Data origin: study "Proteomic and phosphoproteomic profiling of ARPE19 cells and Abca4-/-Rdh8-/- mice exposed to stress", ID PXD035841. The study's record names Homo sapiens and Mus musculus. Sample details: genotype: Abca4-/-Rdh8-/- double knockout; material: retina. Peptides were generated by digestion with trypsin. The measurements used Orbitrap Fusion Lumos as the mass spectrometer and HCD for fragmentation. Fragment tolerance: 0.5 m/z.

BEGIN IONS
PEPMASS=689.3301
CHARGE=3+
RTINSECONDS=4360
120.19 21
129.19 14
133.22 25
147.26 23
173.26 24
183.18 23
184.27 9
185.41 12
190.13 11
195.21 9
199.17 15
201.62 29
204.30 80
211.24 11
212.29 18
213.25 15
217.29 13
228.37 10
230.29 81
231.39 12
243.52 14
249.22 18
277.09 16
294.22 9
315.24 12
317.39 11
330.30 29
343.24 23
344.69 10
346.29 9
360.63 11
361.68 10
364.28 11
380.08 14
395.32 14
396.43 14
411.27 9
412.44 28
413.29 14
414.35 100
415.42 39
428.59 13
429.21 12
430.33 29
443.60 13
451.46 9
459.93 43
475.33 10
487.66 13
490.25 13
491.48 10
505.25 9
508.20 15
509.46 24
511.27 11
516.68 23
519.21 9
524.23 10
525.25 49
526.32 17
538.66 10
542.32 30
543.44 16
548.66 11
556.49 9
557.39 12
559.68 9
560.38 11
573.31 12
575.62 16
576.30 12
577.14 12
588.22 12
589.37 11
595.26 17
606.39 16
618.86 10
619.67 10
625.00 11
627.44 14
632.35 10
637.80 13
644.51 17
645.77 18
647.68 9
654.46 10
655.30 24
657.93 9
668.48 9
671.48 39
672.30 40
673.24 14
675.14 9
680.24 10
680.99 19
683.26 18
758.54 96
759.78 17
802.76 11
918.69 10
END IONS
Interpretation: DNLSLEFESLC[Carbamidomethyl]SEQPIGK (99%)
Bond coverage: 12 of 17; Protein's organism: Mus musculus; Residues whose order the peaks leave open: D1-N2, L5-E6, F7-L10
Annotation: 147.26 y(1) +K; 204.30 y(2) +G; 317.39 y(3) +I; 414.35 y(4) +P; 542.32 y(5) +Q; 671.48 y(6) +E; 758.54 y(7) +S; 459.93 y(8) 2+ +C[Carbamidomethyl]; 230.29 b(2) +DN; 343.24 b(3) +L; 430.33 b(4) +S; 672.30 b(6) +LE; 129.19 y(1)-H2O; 315.24 a(3); 654.46 b(6)-H2O or y(6)-NH3; 120.19 F immonium; 415.42 y(4) iso1; 673.24 b(6) iso1